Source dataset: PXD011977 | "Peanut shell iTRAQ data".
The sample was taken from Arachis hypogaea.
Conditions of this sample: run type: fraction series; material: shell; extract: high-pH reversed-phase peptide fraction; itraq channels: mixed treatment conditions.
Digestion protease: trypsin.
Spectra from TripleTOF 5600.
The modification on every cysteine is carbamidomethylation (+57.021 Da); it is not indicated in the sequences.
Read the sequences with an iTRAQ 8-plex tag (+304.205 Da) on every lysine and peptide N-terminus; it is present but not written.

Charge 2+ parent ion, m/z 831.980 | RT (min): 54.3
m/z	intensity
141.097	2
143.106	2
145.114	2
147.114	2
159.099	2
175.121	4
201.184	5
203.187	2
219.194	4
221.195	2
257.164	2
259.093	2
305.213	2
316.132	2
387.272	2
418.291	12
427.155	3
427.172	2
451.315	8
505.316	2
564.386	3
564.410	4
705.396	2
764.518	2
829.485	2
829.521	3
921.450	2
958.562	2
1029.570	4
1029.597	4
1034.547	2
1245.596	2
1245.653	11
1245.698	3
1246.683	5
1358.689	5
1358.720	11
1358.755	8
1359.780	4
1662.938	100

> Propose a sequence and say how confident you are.
LSEAESLLEIVR - 0.99

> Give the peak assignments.
| m/z | ion |
|---|---|
| 175.121 | y1 |
| 387.272 | y3 |
| 829.521 | y7 |
| 958.562 | y8 |
| 1029.597 | y9 |
| 1245.653 | y11 |
| 418.291 | b1 |
| 705.396 | b4 |
| 1034.547 | b7 |
| 257.164 | y2-NH3 |
| 305.213 | whole tag |